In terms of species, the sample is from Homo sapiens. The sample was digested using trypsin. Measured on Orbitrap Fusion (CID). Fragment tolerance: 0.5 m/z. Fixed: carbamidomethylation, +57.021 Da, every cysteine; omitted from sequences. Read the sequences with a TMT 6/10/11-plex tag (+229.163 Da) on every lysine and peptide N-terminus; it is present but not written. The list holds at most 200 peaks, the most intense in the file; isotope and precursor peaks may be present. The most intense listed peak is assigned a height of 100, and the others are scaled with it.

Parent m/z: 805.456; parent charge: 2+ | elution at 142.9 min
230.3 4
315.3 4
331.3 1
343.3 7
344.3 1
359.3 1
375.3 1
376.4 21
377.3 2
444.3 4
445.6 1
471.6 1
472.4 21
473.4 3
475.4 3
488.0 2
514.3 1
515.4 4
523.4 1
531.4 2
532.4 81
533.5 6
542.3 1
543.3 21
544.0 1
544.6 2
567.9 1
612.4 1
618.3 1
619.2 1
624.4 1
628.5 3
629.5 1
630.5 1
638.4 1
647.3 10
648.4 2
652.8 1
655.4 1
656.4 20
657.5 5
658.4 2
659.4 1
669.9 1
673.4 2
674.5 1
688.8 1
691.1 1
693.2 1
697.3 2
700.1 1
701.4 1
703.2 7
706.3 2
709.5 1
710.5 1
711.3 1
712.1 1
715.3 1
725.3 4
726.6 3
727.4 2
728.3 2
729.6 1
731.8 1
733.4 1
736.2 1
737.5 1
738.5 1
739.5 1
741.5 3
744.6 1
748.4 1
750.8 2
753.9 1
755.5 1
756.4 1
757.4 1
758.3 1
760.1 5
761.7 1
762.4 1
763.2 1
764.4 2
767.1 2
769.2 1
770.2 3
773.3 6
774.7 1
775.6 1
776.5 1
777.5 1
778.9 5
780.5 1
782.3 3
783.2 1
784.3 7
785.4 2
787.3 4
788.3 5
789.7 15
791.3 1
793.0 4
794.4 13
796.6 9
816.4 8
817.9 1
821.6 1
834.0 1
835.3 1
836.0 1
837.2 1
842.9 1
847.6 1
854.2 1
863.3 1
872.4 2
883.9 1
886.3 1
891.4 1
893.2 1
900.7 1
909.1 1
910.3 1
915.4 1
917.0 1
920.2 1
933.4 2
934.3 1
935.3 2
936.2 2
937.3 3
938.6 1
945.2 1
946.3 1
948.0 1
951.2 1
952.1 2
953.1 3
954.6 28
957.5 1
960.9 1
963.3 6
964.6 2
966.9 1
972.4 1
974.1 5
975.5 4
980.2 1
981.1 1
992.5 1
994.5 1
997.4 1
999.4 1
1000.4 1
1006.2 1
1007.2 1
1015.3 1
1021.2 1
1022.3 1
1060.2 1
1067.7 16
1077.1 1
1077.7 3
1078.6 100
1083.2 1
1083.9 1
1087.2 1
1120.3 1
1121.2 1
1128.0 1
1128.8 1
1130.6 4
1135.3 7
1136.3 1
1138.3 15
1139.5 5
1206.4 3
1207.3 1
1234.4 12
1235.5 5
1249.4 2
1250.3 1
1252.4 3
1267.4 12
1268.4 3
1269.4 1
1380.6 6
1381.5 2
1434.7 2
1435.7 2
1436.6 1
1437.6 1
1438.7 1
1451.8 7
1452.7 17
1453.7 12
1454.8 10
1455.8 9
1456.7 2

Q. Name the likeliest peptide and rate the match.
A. LEALCFDGVK - confident, 99%

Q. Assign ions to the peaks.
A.
376.4	y1 +K
475.4	y2 +V
532.4	y3 +G
647.3	y4 +D
794.4	y5 +F
954.6	y6 +C
1067.7	y7 +L
1267.4	y9 +EA
343.3	b1 +L
472.4	b2 +E
543.3	b3 +A
656.4	b4 +L
816.4	b5 +C
963.3	b6 +F
1078.6	b7 +D
1234.4	b9 +GV
315.3	a1
444.3	a2
628.5	a4
796.6	precursor-H2O++
377.3	y1 13C
473.4	b2 13C
533.5	y3 13C
648.4	y4 13C
657.5	b4 13C
1235.5	b9 13C
1268.4	y9 13C

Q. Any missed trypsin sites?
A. It has none.

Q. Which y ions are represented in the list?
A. y1, y2, y3, y4, y5, y6, y7 and y9.